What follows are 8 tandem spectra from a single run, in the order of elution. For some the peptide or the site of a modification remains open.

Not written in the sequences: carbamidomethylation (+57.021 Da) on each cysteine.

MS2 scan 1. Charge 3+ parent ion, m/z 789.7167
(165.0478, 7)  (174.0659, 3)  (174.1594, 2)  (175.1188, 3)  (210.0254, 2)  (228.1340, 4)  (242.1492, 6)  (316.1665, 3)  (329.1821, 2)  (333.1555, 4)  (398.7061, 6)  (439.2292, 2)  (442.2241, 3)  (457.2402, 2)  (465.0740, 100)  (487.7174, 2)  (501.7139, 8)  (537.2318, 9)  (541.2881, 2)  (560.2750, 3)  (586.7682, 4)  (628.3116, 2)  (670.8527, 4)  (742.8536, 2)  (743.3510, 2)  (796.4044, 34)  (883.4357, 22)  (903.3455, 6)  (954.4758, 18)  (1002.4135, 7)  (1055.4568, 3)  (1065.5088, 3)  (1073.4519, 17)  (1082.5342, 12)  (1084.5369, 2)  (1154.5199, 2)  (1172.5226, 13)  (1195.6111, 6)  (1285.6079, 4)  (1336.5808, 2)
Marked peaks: no ion series assigned
First choice: not identified

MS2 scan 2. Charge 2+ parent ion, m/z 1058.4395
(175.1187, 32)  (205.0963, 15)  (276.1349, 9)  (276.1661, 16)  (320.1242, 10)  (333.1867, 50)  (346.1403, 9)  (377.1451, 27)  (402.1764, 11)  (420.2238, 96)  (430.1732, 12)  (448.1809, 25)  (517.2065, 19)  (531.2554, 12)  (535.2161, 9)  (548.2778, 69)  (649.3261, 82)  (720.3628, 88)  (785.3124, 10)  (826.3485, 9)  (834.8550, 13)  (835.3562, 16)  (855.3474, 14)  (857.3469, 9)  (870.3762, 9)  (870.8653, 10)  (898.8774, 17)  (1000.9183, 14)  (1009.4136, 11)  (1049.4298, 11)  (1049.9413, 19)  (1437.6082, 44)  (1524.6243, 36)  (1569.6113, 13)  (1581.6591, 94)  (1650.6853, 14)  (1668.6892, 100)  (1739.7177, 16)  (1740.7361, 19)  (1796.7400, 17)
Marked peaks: no ion series assigned
First choice: none found

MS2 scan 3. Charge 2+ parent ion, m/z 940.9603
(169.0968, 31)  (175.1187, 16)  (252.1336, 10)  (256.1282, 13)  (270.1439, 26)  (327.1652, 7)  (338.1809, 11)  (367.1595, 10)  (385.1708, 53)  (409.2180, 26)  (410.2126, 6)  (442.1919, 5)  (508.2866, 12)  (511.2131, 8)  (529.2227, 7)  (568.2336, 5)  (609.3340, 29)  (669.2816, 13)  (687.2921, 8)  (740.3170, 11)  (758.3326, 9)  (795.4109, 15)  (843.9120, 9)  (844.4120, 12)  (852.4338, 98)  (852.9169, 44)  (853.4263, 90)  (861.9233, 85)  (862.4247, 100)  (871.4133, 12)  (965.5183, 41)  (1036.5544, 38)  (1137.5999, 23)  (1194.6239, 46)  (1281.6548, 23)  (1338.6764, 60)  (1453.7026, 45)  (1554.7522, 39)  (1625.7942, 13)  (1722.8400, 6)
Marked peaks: no ion series assigned
First choice: no confident match

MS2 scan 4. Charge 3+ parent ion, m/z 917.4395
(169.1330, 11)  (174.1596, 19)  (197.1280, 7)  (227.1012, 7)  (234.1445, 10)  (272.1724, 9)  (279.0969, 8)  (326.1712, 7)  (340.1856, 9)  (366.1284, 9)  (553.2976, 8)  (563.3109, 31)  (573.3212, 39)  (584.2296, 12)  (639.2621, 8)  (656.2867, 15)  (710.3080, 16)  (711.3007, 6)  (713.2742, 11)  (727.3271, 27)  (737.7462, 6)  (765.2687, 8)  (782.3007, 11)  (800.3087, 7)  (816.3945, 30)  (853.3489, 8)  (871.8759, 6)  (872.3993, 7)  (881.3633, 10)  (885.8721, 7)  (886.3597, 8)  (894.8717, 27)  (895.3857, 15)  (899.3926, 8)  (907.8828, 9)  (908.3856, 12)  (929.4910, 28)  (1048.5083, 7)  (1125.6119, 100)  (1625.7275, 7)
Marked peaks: no ion series assigned
First choice: none found

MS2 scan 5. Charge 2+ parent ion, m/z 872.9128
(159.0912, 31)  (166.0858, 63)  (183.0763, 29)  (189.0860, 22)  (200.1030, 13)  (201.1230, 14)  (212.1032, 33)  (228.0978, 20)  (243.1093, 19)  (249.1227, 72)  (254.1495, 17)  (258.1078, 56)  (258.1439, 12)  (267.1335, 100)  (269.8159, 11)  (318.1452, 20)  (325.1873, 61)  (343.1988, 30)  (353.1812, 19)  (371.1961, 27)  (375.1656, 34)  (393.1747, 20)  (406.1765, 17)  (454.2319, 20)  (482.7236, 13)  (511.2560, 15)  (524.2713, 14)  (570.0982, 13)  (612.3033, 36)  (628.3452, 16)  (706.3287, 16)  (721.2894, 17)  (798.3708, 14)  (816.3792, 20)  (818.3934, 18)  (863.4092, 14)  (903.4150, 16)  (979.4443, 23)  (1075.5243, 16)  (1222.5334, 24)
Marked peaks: no ion series assigned
First choice: unknown

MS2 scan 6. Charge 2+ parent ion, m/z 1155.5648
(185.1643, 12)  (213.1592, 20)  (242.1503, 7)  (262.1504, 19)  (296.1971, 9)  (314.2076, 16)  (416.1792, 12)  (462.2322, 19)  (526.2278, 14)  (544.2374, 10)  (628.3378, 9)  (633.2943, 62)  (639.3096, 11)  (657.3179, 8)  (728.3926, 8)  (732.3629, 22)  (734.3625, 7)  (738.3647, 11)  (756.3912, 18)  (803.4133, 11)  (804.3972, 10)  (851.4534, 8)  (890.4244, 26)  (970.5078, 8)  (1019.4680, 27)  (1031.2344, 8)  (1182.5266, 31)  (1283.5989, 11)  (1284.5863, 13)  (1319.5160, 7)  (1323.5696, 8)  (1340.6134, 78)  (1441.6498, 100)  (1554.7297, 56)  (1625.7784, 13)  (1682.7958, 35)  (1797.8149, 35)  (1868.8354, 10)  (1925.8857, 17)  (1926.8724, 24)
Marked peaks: no ion series assigned
First choice: not identified

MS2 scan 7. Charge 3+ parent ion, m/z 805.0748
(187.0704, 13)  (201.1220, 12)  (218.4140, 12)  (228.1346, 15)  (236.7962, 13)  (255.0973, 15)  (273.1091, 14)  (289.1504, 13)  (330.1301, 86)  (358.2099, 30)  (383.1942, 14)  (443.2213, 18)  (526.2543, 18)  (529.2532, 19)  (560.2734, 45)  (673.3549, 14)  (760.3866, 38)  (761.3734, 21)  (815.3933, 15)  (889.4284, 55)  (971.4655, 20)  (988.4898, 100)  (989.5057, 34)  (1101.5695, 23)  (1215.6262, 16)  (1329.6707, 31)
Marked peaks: no ion series assigned
First choice: no reliable match

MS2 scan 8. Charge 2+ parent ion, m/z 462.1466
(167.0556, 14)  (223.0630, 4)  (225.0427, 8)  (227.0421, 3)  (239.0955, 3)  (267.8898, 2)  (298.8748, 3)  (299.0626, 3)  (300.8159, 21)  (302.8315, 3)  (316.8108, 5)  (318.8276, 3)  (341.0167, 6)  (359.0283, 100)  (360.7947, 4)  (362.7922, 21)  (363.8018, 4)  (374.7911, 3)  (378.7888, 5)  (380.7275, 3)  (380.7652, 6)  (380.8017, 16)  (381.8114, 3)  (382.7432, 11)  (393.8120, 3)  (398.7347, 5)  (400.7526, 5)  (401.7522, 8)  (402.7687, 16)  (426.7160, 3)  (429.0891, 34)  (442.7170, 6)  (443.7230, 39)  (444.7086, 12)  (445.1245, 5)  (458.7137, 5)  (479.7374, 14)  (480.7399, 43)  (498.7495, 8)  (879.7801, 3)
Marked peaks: no ion series assigned
First choice: none found

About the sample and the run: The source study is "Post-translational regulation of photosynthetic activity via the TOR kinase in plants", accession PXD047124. Species: Nicotiana benthamiana. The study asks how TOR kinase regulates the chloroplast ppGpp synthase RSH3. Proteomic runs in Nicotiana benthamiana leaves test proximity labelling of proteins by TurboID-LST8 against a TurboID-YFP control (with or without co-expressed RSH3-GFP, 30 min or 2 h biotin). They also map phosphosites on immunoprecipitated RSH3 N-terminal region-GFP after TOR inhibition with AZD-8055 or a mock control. Conditions of this sample: material: leaf; treatment: biotin labelling; time: 30 min; extract: streptavidin enrichment of biotinylated proteins. Cleavage enzyme: trypsin. Note that the data were acquired on Q Exactive with HCD fragmentation.